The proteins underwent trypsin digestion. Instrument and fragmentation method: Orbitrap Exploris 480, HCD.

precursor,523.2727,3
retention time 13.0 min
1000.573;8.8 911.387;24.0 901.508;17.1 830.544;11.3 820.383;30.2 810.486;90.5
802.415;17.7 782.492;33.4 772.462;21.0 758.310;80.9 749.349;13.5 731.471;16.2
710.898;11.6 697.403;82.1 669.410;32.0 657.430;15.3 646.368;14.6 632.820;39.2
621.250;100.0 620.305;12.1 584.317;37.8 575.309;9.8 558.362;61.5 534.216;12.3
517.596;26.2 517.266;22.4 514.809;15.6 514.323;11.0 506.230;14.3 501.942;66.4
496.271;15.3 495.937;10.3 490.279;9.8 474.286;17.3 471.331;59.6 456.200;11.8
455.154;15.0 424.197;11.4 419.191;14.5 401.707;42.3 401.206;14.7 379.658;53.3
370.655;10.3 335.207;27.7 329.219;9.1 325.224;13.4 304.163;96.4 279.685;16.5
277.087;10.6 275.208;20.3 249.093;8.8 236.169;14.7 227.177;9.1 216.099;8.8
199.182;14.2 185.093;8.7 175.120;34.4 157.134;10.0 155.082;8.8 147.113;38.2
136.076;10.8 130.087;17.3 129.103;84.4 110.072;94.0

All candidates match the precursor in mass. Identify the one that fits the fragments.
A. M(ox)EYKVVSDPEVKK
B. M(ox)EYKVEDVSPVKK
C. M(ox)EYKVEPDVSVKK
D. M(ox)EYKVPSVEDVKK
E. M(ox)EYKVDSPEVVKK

B, that is, M(ox)EYKVEDVSPVKK. Compare the matched b and y ions: 8 for A, 16 for B, 8 for C, 7 for D and 7 for E.

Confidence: 90%
Ion assignments:
y1 147.113
y2 275.208
y4 471.331
y4(2+) 236.169
y5 558.362
y5(2+) 279.685
y6 657.430
y6(2+) 329.219
y7 772.462
y8 901.508
y9 1000.573
y11(2+) 646.368
y12(2+) 710.898
b2 277.087
b7 911.387
b7(2+) 456.200
y1-18 129.103
y1-17 130.087
a2 249.093
parent-64(3+) 501.942
parent-18(3+) 517.266
parent-17(3+) 517.596
internal PVK 325.224
imm. Y 136.076